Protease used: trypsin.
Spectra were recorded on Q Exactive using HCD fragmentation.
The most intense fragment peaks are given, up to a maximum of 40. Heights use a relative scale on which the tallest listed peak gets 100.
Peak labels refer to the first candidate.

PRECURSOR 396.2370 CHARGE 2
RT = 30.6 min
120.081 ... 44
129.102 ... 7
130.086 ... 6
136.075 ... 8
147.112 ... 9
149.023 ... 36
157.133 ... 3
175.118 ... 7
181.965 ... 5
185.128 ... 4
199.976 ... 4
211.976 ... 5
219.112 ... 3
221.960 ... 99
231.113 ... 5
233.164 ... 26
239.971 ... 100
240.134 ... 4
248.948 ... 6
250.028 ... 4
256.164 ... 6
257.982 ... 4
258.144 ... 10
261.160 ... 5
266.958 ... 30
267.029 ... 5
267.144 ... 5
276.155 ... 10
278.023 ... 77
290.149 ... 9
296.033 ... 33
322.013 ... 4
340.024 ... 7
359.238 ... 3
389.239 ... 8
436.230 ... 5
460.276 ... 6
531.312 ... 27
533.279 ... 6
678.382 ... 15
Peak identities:
immonium F	120.081
y(1)-18	129.102
y(1)-17	130.086
y(1)	147.112
a(2)	233.164
AAL internal	256.164
y(2)-18	258.144
b(2)	261.160
y(2)	276.155
FAA internal	290.149
y(3)	389.239
y(4)	460.276
y(5)	531.312
y(6)	678.382
ID: LFAALEK
Probability correct: 99%
Modifications: none; Explained intensity: 29%; Backbone bonds with an ion: 6 of 6; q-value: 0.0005; Residues whose order the peaks leave open: none